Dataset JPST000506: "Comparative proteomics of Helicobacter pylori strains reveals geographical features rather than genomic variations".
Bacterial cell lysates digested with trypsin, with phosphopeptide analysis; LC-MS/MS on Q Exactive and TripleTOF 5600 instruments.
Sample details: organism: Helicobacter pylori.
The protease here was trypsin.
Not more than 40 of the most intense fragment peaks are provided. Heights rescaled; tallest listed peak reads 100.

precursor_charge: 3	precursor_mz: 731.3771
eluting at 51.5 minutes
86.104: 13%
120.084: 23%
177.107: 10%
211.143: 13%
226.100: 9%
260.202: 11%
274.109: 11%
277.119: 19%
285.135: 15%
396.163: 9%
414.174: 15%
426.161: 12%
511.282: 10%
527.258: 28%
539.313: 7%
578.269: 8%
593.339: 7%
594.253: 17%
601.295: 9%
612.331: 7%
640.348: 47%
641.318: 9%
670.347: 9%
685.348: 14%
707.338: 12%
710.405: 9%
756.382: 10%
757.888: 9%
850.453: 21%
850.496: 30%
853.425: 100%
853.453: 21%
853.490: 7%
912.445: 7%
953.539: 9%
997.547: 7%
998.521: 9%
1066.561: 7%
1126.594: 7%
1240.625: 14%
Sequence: HFEIIPLFENVPAFYDLK
Estimated probability: 0.50
Other contenders: HFEIIPIFENVPAFYDLK (confidence 0.50)
Neutral mass: 2191.109 Da
Identified fragments for the leading candidate: 260.20 = y2; 285.14 = b2; 396.16 = b3-H2O; 414.17 = b3; 527.26 = b4; 594.25 = internal PAFYD; 601.30 = internal PLFEN; 640.35 = b5; 670.35 = b11^2+; 685.35 = y5; 707.34 = internal PAFYDL; 756.38 = y6; 850.50 = b7; 853.45 = y7; 997.55 = b8; 1066.56 = y9; 1126.59 = b9; 1240.63 = b10